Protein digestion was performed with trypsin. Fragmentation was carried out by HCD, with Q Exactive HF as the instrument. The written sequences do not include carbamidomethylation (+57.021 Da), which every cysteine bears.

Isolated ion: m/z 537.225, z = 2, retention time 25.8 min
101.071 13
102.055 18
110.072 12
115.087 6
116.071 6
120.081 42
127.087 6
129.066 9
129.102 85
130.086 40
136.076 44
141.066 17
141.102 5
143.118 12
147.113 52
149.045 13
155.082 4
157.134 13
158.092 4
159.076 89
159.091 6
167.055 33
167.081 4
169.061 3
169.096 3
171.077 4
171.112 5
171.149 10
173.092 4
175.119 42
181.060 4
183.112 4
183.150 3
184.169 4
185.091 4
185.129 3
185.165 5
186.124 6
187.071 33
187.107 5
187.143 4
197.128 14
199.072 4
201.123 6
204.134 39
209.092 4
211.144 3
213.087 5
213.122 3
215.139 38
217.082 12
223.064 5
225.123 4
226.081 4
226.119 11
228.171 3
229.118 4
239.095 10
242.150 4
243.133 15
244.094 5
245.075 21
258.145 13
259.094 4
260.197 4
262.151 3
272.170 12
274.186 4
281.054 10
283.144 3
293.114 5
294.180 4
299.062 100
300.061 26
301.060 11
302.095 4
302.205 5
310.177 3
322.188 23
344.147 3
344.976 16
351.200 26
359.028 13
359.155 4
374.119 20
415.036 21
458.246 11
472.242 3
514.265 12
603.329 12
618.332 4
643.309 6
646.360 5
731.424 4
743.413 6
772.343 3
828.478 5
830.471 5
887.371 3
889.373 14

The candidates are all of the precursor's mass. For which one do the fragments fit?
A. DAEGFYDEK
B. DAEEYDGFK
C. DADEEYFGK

(C)
Matching b and y ions: 3 for A, 5 for B and 9 for C.

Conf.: near certain
Fragment ions: y1 (147.113); y2 (204.134); y3 (351.200); y4 (514.265); y5 (643.309); y6 (772.343); y7 (887.371); b2 (187.071); b3 (302.095); y1-H2O (129.102); y1-NH3 (130.086); y2-H2O (186.124); y2-NH3 (187.107); b2-H2O (169.061); a2 (159.076); DEE internal (374.119); E immonium (102.055); F immonium (120.081); Y immonium (136.076)